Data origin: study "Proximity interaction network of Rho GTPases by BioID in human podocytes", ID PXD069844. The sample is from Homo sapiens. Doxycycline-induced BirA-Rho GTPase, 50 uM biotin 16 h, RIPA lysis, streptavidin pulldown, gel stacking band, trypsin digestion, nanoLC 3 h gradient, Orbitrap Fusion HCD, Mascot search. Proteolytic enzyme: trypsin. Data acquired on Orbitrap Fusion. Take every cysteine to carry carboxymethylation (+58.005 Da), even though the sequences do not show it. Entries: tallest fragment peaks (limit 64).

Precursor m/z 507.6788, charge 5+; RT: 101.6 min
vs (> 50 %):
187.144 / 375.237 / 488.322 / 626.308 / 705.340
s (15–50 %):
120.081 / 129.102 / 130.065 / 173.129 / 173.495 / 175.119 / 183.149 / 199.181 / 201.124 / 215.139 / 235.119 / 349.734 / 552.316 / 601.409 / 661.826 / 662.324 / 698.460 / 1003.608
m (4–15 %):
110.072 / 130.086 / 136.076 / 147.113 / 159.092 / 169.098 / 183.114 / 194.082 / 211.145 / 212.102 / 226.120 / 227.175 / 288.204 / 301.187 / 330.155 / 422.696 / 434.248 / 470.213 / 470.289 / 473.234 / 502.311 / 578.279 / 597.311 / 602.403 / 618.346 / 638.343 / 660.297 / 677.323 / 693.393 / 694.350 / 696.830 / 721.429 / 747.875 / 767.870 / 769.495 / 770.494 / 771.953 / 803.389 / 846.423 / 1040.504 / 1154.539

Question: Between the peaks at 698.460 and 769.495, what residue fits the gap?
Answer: A residue mass of 71.037, that of alanine (A), matches the observed gap of 71.035.

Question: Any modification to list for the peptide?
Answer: No, there is none to report.

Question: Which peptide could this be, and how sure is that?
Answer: TLQPQHWTTFYKPHAPIISIR
Match probability: 0.99

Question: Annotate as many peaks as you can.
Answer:
ion	m/z
y1 +R	175.119
y2 +I	288.204
y3 +S	375.237
y4 +I	488.322
y5 +I	601.409
y6 +P	698.460
y6++	349.734
y7 +A	769.495
y9 +PH	1003.608
y9++	502.311
y12++ +FYK	721.429
y13++ +T	771.953
b2 +TL	215.139
a2	187.144
int. AP	169.098
int. IS-CO	173.129
int. IS-H2O	183.114
int. PI-CO	183.149
int. II-CO	199.181
int. IS	201.124
int. PI	211.145
int. QP	226.120
int. II	227.175
int. PH	235.119
immonium H	110.072
immonium F	120.081
immonium Y	136.076
immonium W	159.092

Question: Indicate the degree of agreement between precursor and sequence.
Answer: Compared with the calculated m/z (507.6792), the error amounts to -0.7 ppm.

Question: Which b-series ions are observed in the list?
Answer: b2.

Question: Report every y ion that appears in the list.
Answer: y1, y2, y3, y4, y5, y6, y7, y9, y12 and y13.

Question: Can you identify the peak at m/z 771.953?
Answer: For m/z 771.953, the assignment is y13++: the last 13 residues (TFYKPHAPIISIR), charge 2+.